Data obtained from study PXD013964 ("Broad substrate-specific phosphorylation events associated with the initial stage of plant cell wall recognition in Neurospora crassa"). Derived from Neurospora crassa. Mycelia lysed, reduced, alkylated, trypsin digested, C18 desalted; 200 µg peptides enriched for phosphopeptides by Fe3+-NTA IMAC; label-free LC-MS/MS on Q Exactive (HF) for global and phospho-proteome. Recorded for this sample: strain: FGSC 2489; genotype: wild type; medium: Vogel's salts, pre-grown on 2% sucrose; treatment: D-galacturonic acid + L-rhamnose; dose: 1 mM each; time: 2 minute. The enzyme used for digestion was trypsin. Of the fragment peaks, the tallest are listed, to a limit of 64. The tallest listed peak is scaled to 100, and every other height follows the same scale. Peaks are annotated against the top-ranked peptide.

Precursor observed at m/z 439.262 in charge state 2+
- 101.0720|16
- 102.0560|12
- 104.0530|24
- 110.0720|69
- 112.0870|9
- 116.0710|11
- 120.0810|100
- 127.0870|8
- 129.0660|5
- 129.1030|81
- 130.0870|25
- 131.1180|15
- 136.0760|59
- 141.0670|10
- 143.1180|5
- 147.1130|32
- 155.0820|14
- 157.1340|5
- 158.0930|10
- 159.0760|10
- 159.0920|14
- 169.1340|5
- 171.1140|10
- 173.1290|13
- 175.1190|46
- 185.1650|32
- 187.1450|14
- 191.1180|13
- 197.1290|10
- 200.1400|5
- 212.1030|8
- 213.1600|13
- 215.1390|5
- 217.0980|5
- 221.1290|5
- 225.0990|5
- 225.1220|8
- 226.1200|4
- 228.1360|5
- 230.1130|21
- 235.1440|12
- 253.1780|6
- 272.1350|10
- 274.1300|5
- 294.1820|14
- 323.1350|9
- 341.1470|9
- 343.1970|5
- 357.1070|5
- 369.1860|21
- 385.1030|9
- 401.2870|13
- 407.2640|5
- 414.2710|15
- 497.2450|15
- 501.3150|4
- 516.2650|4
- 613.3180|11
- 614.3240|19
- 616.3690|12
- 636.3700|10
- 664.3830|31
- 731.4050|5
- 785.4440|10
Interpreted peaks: 101.07 is Imm-Q, 120.08 is Imm-F, 129.10 is y1-H2O, 130.09 is y1-NH3, 147.11 is y1, 225.12 is b2-NH3, 294.18 is y2, 343.20 is b3, 407.26 is y3, 636.37 is y5, 731.41 is b6
Suggested sequence: LQTQLFK [confident]
Modifications: none; Chemical formula: C41H68N10O11; Matched intensity: 30%; Backbone bonds with an ion: 5 of 6; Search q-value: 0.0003; Protein match: Nucleoporin NUP188 (NCU00199, Q7RXM6); Residues: 1053-1059; Organism: Neurospora crassa